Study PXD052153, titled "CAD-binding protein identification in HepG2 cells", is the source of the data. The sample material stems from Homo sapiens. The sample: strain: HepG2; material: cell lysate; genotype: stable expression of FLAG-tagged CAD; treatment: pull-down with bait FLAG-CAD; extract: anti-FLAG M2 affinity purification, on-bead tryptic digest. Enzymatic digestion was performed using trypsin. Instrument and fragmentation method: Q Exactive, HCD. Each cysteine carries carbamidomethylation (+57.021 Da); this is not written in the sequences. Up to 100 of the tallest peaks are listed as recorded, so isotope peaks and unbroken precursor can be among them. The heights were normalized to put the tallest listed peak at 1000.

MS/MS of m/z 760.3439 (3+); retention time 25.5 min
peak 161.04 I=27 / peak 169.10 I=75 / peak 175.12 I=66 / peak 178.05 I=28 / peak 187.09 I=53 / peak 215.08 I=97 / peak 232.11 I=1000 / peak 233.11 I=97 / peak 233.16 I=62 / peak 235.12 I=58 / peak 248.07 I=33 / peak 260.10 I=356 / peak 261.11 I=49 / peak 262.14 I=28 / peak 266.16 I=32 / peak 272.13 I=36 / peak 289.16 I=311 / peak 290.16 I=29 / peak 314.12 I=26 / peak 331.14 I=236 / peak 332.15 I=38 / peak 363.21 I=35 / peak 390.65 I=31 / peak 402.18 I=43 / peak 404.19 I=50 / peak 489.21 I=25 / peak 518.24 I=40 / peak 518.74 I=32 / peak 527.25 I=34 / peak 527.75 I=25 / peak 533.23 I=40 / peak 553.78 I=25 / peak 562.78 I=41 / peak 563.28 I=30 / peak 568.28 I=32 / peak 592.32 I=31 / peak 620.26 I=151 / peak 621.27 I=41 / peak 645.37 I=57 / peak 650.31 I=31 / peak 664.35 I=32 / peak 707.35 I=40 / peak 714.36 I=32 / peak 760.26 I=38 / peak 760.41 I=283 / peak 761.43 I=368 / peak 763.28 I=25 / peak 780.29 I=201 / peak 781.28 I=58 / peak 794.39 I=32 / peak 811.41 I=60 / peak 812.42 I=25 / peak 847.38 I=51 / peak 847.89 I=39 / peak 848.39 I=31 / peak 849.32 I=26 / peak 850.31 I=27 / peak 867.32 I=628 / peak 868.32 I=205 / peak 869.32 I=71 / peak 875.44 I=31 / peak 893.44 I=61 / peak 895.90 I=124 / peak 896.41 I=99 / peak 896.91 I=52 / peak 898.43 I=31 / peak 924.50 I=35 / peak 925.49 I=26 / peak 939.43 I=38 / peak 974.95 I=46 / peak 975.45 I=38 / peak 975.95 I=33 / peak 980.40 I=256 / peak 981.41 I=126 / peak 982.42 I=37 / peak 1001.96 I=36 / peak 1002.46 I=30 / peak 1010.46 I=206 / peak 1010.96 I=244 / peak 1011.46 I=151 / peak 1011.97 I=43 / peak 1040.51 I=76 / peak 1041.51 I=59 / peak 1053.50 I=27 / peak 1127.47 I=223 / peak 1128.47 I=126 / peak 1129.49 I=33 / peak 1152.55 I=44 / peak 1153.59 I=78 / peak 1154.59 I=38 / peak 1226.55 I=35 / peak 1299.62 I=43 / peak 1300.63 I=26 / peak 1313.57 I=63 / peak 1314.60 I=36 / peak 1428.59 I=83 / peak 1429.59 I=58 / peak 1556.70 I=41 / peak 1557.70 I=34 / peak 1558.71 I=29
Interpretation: CVAASPHKDSVFLSCSEDNR
P(correct): 99%
PTMs: only the fixed ones; Elemental formula: C93H147N29O34S2; Calculated mass: 2278.0107 Da; Mass error: -0.3 ppm; Bonds covered: 18 of 19; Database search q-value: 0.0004; Source protein: Methylosome protein WDR77 (WDR77, Q9BQA1); Position in protein: 172-191; Order not shown by the fragments: C1-V2
Ions assigned:
  175.12 y1
  289.16 y2
  404.19 y3
  533.23 y4
  620.26 y5
  780.29 y6
  390.65 y6^2
  867.32 y7
  980.40 y8
  1127.47 y9
  1226.55 y10
  1313.57 y11
  1428.59 y12
  1556.70 y13
  847.38 y14^2
  895.90 y15^2
  939.43 y16^2
  974.95 y17^2
  1010.46 y18^2
  260.10 b2
  331.14 b3
  402.18 b4
  489.21 b5
  1053.50 b10
  527.25 b10^2
  1152.55 b11
  1299.62 b12
  650.31 b12^2
  272.13 y2-17
  763.28 y6-17
  849.32 y7-18
  850.31 y7-17
  1001.96 y18-17^2
  518.24 b10-18^2
  232.11 a2
  235.12 int PH
  248.07 int SC
  266.16 int HK
  363.21 int PHK
  233.11 a2 iso1
  261.11 b2 iso1
  290.16 y2 iso1
  332.15 b3 iso1
  518.74 b10-18^2 iso1
  527.75 b10^2 iso1
  621.27 y5 iso1
  868.32 y7 iso1
  869.32 y7 iso2
  896.41 y15^2 iso1
  896.91 y15^2 iso2
  975.45 y17^2 iso1
  975.95 y17^2 iso2
  981.41 y8 iso1
  982.42 y8 iso2
  1002.46 y18-17^2 iso1
  1010.96 y18^2 iso1
  1011.46 y18^2 iso2
  1128.47 y9 iso1
  1429.59 y12 iso1
  1557.70 y13 iso1
  1558.71 y13 iso2